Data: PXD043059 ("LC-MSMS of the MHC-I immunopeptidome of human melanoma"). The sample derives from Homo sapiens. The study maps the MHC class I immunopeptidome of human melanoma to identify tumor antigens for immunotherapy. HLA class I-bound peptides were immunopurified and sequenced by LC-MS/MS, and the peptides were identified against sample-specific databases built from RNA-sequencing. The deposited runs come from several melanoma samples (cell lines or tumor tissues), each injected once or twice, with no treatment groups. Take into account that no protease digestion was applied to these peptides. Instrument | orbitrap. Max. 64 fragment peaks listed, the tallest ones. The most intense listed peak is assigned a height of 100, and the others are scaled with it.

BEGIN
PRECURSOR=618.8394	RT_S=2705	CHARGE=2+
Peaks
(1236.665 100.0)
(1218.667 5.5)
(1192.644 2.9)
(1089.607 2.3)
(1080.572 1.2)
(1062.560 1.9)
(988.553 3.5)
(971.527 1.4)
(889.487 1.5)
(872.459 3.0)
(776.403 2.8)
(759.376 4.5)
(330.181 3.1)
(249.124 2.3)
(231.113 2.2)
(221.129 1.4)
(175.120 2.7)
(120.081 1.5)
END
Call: FTVLGSTARER (prob. 0.99)
Modifications: none
Matched intensity: 93%
Cleavages seen: 5 of 10
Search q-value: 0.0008
Source protein: Ubiquitin carboxyl-terminal hydrolase 9X (USP9X, Q93008)
Taxon: Homo sapiens
Matched peaks:
mz,ion
120.081,imm(F)
175.120,y1
221.129,a2
231.113,b2-H2O
249.124,b2
330.181,b3-H2O
759.376,y7-NH3
776.403,y7
872.459,y8-NH3
889.487,y8
971.527,y9-NH3
988.553,y9
1062.560,b10
1089.607,y10
1236.665,parent